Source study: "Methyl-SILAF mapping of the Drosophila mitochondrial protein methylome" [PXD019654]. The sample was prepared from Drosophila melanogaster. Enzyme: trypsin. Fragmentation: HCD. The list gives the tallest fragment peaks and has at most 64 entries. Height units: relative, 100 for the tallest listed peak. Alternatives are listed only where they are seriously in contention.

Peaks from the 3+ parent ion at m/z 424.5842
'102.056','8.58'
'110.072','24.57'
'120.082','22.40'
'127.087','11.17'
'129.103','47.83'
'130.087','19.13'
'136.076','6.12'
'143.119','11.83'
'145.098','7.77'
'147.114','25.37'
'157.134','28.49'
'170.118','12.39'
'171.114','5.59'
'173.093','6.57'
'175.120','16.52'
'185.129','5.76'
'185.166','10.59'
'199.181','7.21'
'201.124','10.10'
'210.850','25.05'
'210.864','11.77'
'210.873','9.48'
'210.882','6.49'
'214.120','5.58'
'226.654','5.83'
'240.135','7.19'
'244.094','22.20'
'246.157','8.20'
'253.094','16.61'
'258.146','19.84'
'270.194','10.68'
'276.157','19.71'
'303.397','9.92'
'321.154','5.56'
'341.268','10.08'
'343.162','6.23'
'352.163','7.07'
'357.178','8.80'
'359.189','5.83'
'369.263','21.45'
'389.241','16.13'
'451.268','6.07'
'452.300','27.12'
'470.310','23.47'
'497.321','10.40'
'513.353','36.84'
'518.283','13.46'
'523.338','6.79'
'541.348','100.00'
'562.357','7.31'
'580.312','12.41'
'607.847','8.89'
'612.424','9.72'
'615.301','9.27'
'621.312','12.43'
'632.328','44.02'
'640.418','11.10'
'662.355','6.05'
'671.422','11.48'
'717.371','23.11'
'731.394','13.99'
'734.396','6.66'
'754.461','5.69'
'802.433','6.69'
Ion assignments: y1 at 147.114 | y2 at 276.157 | y3 at 389.241 | y4 at 518.283 | y5 at 632.328 | y6 at 731.394 | y7 at 802.433 | b2 at 270.194 | b3 at 369.263 | b4 at 470.310 | b5 at 541.348 | b6 at 640.418 | b7 at 754.461 | y1-H2O at 129.103 | y1-NH3 at 130.087 | y2-H2O at 258.146 | y5-NH3 at 615.301 | b2-NH3 2+ at 127.087 | b4-H2O at 452.300 | b4-H2O 2+ at 226.654 | b5-H2O at 523.338 | a3 at 341.268 | a5 at 513.353 | a6 at 612.424 | int AV-CO at 143.119 | int TA-CO at 145.098 | int AV at 171.114 | int TA at 173.093 | int VT at 201.124 | int VN at 214.120 | int NE at 244.094 | int VNE at 343.162 | int NEI at 357.178 | E immonium at 102.056
ID: RLVTAVNEIEK
ID confidence: firm
Modifications: none
Calculated mass: 1270.7245 Da
Mass error: +4.9 ppm
Intensity explained: 63%
Taxon: Drosophila melanogaster
Observed mass: 1270.731 Da
Residues the ladder does not order: R1-L2